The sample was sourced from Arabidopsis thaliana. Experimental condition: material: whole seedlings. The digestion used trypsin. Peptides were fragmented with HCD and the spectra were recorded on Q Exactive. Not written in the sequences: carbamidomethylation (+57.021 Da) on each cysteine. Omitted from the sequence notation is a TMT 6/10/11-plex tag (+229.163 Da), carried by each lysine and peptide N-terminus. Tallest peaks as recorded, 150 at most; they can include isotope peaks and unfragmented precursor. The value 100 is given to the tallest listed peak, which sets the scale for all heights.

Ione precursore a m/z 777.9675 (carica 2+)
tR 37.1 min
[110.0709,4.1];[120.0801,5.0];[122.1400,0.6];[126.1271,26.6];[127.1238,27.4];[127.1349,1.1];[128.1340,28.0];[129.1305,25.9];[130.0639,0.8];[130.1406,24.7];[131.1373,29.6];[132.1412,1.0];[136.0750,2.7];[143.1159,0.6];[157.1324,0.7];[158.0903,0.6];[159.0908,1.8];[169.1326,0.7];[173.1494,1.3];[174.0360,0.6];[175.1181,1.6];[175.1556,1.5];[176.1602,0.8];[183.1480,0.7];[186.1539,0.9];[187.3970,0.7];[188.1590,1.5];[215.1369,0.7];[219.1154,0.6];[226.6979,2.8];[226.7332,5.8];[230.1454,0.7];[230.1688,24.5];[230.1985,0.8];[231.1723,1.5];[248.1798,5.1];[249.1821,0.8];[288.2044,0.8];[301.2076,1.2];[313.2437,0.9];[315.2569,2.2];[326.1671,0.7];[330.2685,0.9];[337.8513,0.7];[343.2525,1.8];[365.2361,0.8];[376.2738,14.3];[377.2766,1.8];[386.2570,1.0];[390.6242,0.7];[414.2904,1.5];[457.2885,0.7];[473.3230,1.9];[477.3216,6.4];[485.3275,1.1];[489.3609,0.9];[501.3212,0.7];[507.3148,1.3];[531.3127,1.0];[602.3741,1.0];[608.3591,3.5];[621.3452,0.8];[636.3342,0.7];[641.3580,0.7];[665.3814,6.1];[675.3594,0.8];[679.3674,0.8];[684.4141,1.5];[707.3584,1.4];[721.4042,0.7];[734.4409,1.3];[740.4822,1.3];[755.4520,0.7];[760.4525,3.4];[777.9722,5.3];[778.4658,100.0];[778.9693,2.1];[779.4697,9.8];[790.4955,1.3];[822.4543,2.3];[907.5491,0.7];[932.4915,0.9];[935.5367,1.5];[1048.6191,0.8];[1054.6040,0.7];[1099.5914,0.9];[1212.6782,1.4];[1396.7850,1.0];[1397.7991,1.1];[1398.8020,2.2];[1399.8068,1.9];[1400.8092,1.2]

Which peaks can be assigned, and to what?
ion	m/z
y1+	376.2738
y2+	507.3148
y5+	790.4955
y7+	1054.6040
y9+	1212.6782
b1+	343.2525
b2+	414.2904
b3+	501.3212
b4+	602.3741
b6+	822.4543
b7+	935.5367
b8+	1048.6191
a1+	315.2569
a3+	473.3230
a7+	907.5491
precursor++	777.9722
Y immonium	136.0750
cleaved tag	230.1688
tag reporter	126.1271
tag reporter	127.1238
tag reporter	127.1349
tag reporter	128.1340
tag reporter	129.1305
tag reporter	130.1406
tag reporter	131.1373
tag reporter iso1	132.1412
cleaved tag iso1	231.1723
y1+ iso1	377.2766

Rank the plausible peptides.
* IASTYGLLMK	99%